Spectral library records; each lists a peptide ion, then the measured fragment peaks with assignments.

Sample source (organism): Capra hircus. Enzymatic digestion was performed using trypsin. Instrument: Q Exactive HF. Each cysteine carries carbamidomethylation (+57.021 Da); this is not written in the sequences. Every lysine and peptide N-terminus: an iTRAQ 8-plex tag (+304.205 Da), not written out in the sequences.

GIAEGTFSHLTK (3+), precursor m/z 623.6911
102.055 ... 3.8% = immonium E
110.071 ... 100.0% = immonium H
136.075 ... 2.4%
139.086 ... 2.9%
141.092 ... 9.9%
143.108 ... 3.8%
145.100 ... 8.7%
147.109 ... 13.3%
149.117 ... 2.8%
158.093 ... 2.5%
159.104 ... 6.4%
163.111 ... 6.0%
165.118 ... 3.1%
175.119 ... 9.1%
179.093 ... 2.8%
197.104 ... 6.4% = SH-CO internal
201.087 ... 2.9% = AE internal
201.182 ... 23.9%
203.183 ... 19.7%
205.191 ... 4.3%
219.193 ... 16.8%
221.194 ... 12.4%
223.155 ... 5.8% = HL-CO internal
225.099 ... 8.9% = SH internal
251.150 ... 6.9% = HL internal
305.209 ... 7.9% = whole tag
338.194 ... 3.2%
362.230 ... 19.1% = b1
401.757 ... 4.6% = y4(2+)
408.231 ... 2.9%
433.266 ... 3.9%
447.319 ... 7.7% = a2
451.314 ... 15.5% = y1
475.315 ... 20.3% = b2
518.354 ... 2.4% = a3
546.354 ... 17.2% = b3
552.363 ... 28.0% = y2
562.315 ... 3.4%
586.373 ... 3.1%
588.819 ... 2.6%
647.411 ... 3.6%
661.379 ... 2.7%
665.447 ... 15.7% = y3
675.392 ... 12.8% = b4
685.435 ... 3.6%
732.415 ... 11.6% = b5
789.446 ... 4.8%
802.508 ... 3.8% = y4
805.469 ... 3.6% = a6
814.478 ... 5.7%
815.450 ... 12.4% = b6-H2O
824.448 ... 2.6%
833.466 ... 15.3% = b6
889.538 ... 2.6% = y5
924.523 ... 3.2%
942.535 ... 18.2%
952.539 ... 3.9% = a7
962.530 ... 3.6% = b7-H2O
980.533 ... 7.2% = b7
1039.563 ... 2.6% = a8
1049.552 ... 12.6% = b8-H2O
1067.558 ... 11.7% = b8
1100.623 ... 4.2%
1106.632 ... 3.0%
Estimated probability: 99%

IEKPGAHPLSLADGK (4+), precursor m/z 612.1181
110.071 ... 100.0% = immonium H
139.086 ... 6.7%
141.092 ... 12.0%
145.100 ... 8.9%
147.109 ... 16.3%
149.116 ... 4.6%
153.106 ... 4.7%
159.104 ... 7.8%
163.111 ... 4.5%
166.060 ... 5.5%
173.128 ... 4.1%
183.149 ... 18.7% = PL-CO internal
201.182 ... 22.1%
203.183 ... 22.2%
205.190 ... 10.7%
211.144 ... 10.6% = PL internal
219.193 ... 16.7%
221.193 ... 15.7%
223.200 ... 7.3%
227.427 ... 4.6%
234.123 ... 4.3%
235.118 ... 4.9% = HP internal
251.149 ... 19.5%
267.109 ... 11.2%
280.164 ... 7.7%
298.178 ... 8.2%
305.207 ... 11.4% = whole tag
323.220 ... 8.2%
335.181 ... 6.2%
337.171 ... 4.3%
344.164 ... 9.1%
418.291 ... 12.5% = b1
438.607 ... 13.8%
447.937 ... 19.1% = b7(3+)
451.312 ... 7.0% = y1
457.247 ... 7.3%
475.254 ... 4.7%
477.278 ... 8.7%
481.220 ... 5.7%
483.267 ... 7.3%
490.319 ... 25.5% = b3(2+)
499.234 ... 12.0%
508.335 ... 20.9% = y2
508.658 ... 8.3%
508.984 ... 6.0%
540.990 ... 12.7%
546.994 ... 4.9% = b10(3+)
547.330 ... 12.4% = b2
567.359 ... 16.7% = b5(2+)
569.335 ... 5.2%
584.322 ... 14.9%
588.877 ... 19.8%
594.304 ... 11.9%
602.371 ... 4.8%
602.875 ... 43.5% = b6(2+)
623.361 ... 14.6% = y3
657.407 ... 17.4%
671.401 ... 27.1% = b7(2+)
694.397 ... 13.7% = y4
720.407 ... 5.3%
817.462 ... 5.1%
894.510 ... 8.9% = y6
1009.601 ... 4.0%
1037.594 ... 4.8%
Estimated probability: 99%

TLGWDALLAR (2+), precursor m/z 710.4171
110.071 ... 12.7%
112.087 ... 10.0% = immonium R-NH3
136.075 ... 8.4%
141.092 ... 9.4%
141.104 ... 7.9%
145.101 ... 16.8%
147.109 ... 20.2%
158.093 ... 15.6% = y1-NH3
159.092 ... 17.6% = immonium W
159.106 ... 7.5%
163.111 ... 9.4%
165.118 ... 6.5%
171.221 ... 5.6%
171.434 ... 5.6%
175.119 ... 87.1% = y1
185.129 ... 11.6%
188.147 ... 5.3%
201.182 ... 37.3%
203.183 ... 25.0%
205.190 ... 15.8%
219.192 ... 17.6%
221.195 ... 12.8%
227.425 ... 18.2%
229.131 ... 17.3% = y2-NH3
246.157 ... 15.0% = y2
273.164 ... 9.8%
300.156 ... 10.1% = DAL internal
305.210 ... 9.3%
342.215 ... 7.3% = y3-NH3
359.136 ... 11.9% = GWD internal
359.242 ... 8.9% = y3
362.230 ... 22.6%
388.247 ... 43.4%
406.258 ... 20.8% = b1
413.237 ... 5.6% = DALL internal
430.172 ... 8.0% = GWDA internal
472.325 ... 5.3% = y4
473.333 ... 5.3%
515.260 ... 5.6%
519.342 ... 10.3% = b2
543.262 ... 7.5%
543.361 ... 82.8% = y5
576.359 ... 9.9% = b3
658.390 ... 11.0% = y6
845.481 ... 9.6%
877.466 ... 7.6% = b5
878.480 ... 19.9%
901.495 ... 18.8% = y8
902.487 ... 36.0%
948.517 ... 12.9% = b6
949.510 ... 18.3%
1014.575 ... 8.6% = y9
1015.580 ... 30.5%
1062.600 ... 7.2%
1072.594 ... 18.4%
1115.616 ... 16.1%
1116.624 ... 100.0%
1116.913 ... 8.0%
1117.611 ... 5.6%
1256.701 ... 7.9%
1272.715 ... 6.5%
1274.717 ... 17.9%
1278.730 ... 15.2%
1280.729 ... 11.3%
Estimated probability: 99%

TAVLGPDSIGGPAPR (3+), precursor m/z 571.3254
101.108 ... 26.4%
102.055 ... 16.8%
110.072 ... 38.3%
129.102 ... 14.0%
136.076 ... 19.0%
140.715 ... 11.4%
145.100 ... 17.7%
147.109 ... 22.4%
155.082 ... 22.2% = GP internal
158.094 ... 16.0% = y1-NH3
159.104 ... 12.3%
160.087 ... 13.1%
163.098 ... 12.9%
163.113 ... 13.9%
171.676 ... 12.5%
175.120 ... 45.6% = y1
201.181 ... 23.7%
203.185 ... 21.4%
205.192 ... 18.3%
213.088 ... 19.4% = PD internal
215.140 ... 40.1%
219.193 ... 22.5%
221.195 ... 19.1%
223.202 ... 18.5%
227.433 ... 22.6%
231.096 ... 15.0%
255.146 ... 43.0% = y2-NH3
272.172 ... 14.5% = y2
283.142 ... 16.3% = GGPA internal
305.213 ... 15.0% = whole tag
308.160 ... 18.8%
326.179 ... 17.1% = y3-NH3
339.135 ... 13.1%
351.204 ... 15.7%
362.232 ... 18.7%
367.197 ... 15.3%
388.244 ... 16.3%
433.125 ... 15.6%
440.267 ... 15.7% = y4
449.297 ... 14.6% = a2
451.314 ... 57.1%
477.294 ... 78.8% = b2
497.285 ... 14.9% = y5
522.352 ... 37.8%
548.373 ... 27.6% = a3
554.305 ... 100.0% = y6
576.363 ... 78.7% = b3
669.418 ... 18.3%
689.444 ... 19.3% = b4
754.422 ... 25.4% = y8
966.503 ... 14.6% = y10
1023.516 ... 14.3% = y11
1486.734 ... 13.8%
Estimated probability: 99%

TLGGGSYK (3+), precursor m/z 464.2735
127.050 ... 2.7% = GS-H2O internal
129.102 ... 3.3%
130.086 ... 4.0%
136.076 ... 100.0% = immonium Y
139.087 ... 3.2%
141.092 ... 6.8%
143.105 ... 3.0%
143.107 ... 3.0%
145.061 ... 4.1% = GS internal
145.101 ... 7.9%
147.110 ... 13.9%
149.116 ... 2.8%
153.107 ... 14.1%
156.077 ... 1.9%
159.104 ... 3.3%
171.113 ... 2.7% = LG internal
172.070 ... 3.2% = GGG internal
180.630 ... 3.0%
184.071 ... 3.0% = GGS-H2O internal
187.145 ... 1.9%
188.071 ... 4.9%
194.626 ... 6.3%
201.182 ... 15.8%
202.083 ... 2.4% = GGS internal
203.184 ... 17.2%
205.097 ... 5.3%
205.190 ... 5.8%
215.120 ... 3.3%
219.192 ... 12.7%
221.194 ... 13.0%
223.108 ... 18.0%
223.200 ... 3.9%
227.428 ... 2.0%
237.171 ... 3.2%
241.094 ... 2.8%
251.168 ... 5.4%
262.118 ... 3.0%
279.680 ... 2.1%
288.685 ... 7.2%
305.208 ... 10.1% = whole tag
307.693 ... 5.4% = y2(2+)
319.141 ... 2.5%
362.227 ... 11.1%
370.715 ... 2.4% = y4-H2O(2+)
376.163 ... 2.9%
388.245 ... 45.0%
406.256 ... 36.5% = b1
447.320 ... 2.0%
450.313 ... 3.0%
451.314 ... 69.4% = y1
473.334 ... 4.4%
491.346 ... 4.9% = a2
501.329 ... 6.6% = b2-H2O
519.340 ... 12.1% = b2
558.354 ... 2.4% = b3-H2O
576.360 ... 9.2% = b3
614.378 ... 13.8% = y2
633.382 ... 9.4% = b4
662.410 ... 2.8% = a5
690.404 ... 14.2% = b5
701.409 ... 2.3% = y3
749.440 ... 5.5% = a6
759.427 ... 8.7% = b6-H2O
777.435 ... 4.2% = b6
Estimated probability: 99%